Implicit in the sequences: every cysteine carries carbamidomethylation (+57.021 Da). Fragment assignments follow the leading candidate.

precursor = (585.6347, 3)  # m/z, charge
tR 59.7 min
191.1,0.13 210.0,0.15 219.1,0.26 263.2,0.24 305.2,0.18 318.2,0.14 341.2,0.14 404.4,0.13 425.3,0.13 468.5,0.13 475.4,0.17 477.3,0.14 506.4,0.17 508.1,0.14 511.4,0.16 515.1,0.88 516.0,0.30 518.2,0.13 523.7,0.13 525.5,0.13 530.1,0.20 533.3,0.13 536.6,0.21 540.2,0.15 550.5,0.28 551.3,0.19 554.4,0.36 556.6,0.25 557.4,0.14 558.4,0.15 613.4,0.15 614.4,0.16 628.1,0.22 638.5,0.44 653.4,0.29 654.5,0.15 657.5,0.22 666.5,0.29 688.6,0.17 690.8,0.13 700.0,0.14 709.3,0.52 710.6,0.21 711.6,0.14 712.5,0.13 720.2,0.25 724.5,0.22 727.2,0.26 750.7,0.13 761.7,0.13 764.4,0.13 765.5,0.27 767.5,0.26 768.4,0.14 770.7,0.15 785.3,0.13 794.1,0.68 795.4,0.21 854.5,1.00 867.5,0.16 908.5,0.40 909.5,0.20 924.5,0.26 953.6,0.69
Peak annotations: {"y9^2+": 515.1, "y11^2+": 628.1, "y6": 688.6, "b13^2+": 690.8, "b7-H2O": 709.3, "y13^2+": 720.2, "b7": 727.2, "y14^2+": 770.7}
Suggested sequence: SQTPSPEPNETVLVEK, probability 0.90
Chemical formula: C75H123N19O29 | Theoretical neutral mass: 1753.8734 Da | Mass error: +5.0 ppm | Bonds covered: 6 of 15 | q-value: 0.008

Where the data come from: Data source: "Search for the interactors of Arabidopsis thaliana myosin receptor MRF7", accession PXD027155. Sampled organism(s): Arabidopsis thaliana. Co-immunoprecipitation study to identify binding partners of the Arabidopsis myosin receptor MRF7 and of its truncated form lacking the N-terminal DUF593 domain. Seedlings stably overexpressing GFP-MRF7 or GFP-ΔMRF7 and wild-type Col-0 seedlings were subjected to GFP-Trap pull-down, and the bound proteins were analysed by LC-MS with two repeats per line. The sample: strain: Col-0; material: whole seedlings; genotype: overexpression of GFP-ΔMRF7 (lacking DUF593); treatment: GFP-Trap pull-down; time: 2 weeks; medium: half-strength MS agar; extract: GFP-Trap co-immunoprecipitate, in-gel trypsin digest. The peptides result from digestion with trypsin. The measurements used LTQ Orbitrap Velos as the mass spectrometer and CID for fragmentation. Fragment masses are of low resolution, good to about 0.5 m/z.